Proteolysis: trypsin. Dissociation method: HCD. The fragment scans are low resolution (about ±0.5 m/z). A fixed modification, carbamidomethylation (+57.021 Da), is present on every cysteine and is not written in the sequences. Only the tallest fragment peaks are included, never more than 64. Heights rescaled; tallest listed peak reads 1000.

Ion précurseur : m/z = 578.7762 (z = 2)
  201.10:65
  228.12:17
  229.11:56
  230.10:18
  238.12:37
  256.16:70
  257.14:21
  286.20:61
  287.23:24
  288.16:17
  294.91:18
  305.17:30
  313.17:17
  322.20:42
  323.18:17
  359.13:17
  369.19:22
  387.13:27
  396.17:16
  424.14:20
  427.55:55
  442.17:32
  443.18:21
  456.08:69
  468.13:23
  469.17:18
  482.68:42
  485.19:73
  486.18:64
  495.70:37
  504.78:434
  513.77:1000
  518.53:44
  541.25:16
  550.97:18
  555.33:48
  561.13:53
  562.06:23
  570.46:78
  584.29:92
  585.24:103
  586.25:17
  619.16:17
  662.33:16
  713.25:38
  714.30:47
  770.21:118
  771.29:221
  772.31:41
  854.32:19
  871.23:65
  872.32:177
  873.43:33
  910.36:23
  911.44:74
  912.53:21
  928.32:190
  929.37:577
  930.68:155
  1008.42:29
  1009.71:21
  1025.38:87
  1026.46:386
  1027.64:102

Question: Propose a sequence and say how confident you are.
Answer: {"MPGTGEVYFR": 0.99}

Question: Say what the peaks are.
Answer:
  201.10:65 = a2
  228.12:17 = none
  229.11:56 = b2
  230.10:18 = none
  238.12:37 = none
  256.16:70 = none
  257.14:21 = none
  286.20:61 = b3
  287.23:24 = none
  288.16:17 = none
  294.91:18 = none
  305.17:30 = y2-17
  313.17:17 = none
  322.20:42 = y2
  323.18:17 = none
  359.13:17 = none
  369.19:22 = b4-18
  387.13:27 = b4
  396.17:16 = none
  424.14:20 = none
  427.55:55 = none
  442.17:32 = none
  443.18:21 = none
  456.08:69 = none
  468.13:23 = y3-17
  469.17:18 = none
  482.68:42 = none
  485.19:73 = y3
  486.18:64 = none
  495.70:37 = none
  504.78:434 = none
  513.77:1000 = none
  518.53:44 = none
  541.25:16 = none
  550.97:18 = none
  555.33:48 = none
  561.13:53 = none
  562.06:23 = none
  570.46:78 = none
  584.29:92 = y4
  585.24:103 = none
  586.25:17 = none
  619.16:17 = none
  662.33:16 = none
  713.25:38 = y5
  714.30:47 = none
  770.21:118 = y6
  771.29:221 = none
  772.31:41 = none
  854.32:19 = none
  871.23:65 = y7
  872.32:177 = none
  873.43:33 = none
  910.36:23 = y8-18
  911.44:74 = y8-17
  912.53:21 = y8-17 isotope
  928.32:190 = y8
  929.37:577 = none
  930.68:155 = none
  1008.42:29 = y9-17
  1009.71:21 = none
  1025.38:87 = y9
  1026.46:386 = none
  1027.64:102 = none

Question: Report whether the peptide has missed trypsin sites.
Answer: The peptide contains none.